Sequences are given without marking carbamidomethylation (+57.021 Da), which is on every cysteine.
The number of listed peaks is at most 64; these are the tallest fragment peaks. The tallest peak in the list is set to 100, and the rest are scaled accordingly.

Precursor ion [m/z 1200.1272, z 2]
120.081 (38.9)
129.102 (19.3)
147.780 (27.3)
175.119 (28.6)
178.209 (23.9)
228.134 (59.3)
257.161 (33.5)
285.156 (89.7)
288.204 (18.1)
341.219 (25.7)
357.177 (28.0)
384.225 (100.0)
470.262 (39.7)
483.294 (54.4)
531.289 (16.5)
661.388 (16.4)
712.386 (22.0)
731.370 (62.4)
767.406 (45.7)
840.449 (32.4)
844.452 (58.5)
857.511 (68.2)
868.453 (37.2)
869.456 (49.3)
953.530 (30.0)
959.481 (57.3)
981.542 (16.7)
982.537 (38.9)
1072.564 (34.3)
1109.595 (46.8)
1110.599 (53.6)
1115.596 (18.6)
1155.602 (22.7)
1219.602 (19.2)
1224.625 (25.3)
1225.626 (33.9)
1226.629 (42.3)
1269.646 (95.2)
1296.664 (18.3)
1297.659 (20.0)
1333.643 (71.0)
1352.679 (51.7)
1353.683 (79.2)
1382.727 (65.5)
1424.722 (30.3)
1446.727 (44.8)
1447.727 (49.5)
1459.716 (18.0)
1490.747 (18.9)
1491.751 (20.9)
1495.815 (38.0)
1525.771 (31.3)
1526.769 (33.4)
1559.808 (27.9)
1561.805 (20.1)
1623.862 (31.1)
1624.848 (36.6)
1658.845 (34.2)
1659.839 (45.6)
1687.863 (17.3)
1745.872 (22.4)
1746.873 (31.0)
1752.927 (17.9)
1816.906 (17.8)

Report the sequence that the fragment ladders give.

The uncharged mass of the precursor at m/z 1200.1272 (2+) is 2398.240 Da.

Reading the y ions from the C-terminus, with water plus a proton (19.018) as the start:
y1 175.119: +156.101 = R
y2 288.204: +113.085 = L/I
y4 531.289: +243.085 = possibly D + Q, or E + N, or G + W (order not shown)
y6 731.370: +200.081 = possibly A + E (order not shown)
y7 844.452: +113.082 = L/I
y8 959.481: +115.029 = D
y9 1072.564: +113.083 = L/I
y10 1219.602: +147.038 = M(+15.99)
y11 1333.643: +114.041 = N
y12 1446.727: +113.084 = L/I
y13 1559.808: +113.081 = L/I
y14 1687.863: +128.055 = Q
y15 1816.906: +129.043 = E
Subtracting the last y ion from MH+: 582.34 = a gap, left open

b series, read from the N-terminus, beginning at a proton (1.007):
b2 228.134: +227.127 = possibly A + R, or L/I + N, or Q + V (order not shown)
b3 341.219: +113.085 = L/I
b4 470.262: +129.043 = E
b6 712.386: +242.124 = possibly E + L/I, or K + N (order not shown)
b7 840.449: +128.063 = Q
b8 953.530: +113.081 = L/I

The complement of y 1816.906 lies 113.09 from b 470.262: L/I

These steps get as far as [227.127 Da]LELEQLLNM(+15.99)LDL[200.081 Da][243.085 Da]LR, leaving the gaps open. L = Leu or Ile.

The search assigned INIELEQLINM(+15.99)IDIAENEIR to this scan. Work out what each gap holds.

The gap of 227.127 is IN, calculated 227.127.
The gap of 200.081 is AE, calculated 200.080.
The gap of 243.085 is NE, calculated 243.086.
Whole peptide: calculated 2398.241 Da, measured 2398.240.

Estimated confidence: secure
Fragment assignments: y1 175.12, y2 288.20, y4 531.29, y6 731.37, y7 844.45, y8 959.48, y9 1072.56, y10 1219.60, y11 1333.64, y12 1446.73, y13 1559.81, y14 1687.86, y15 1816.91, b2 228.13, b3 341.22, b4 470.26, b6 712.39, b7 840.45, b8 953.53, y10-CH4SO 1155.60, y11-CH4SO 1269.65, y12-CH4SO 1382.73, y13-CH4SO 1495.82, y14-CH4SO 1623.86, y15-CH4SO 1752.93, int(NIE) 357.18, y12 isotope 1447.73, y14-CH4SO isotope 1624.85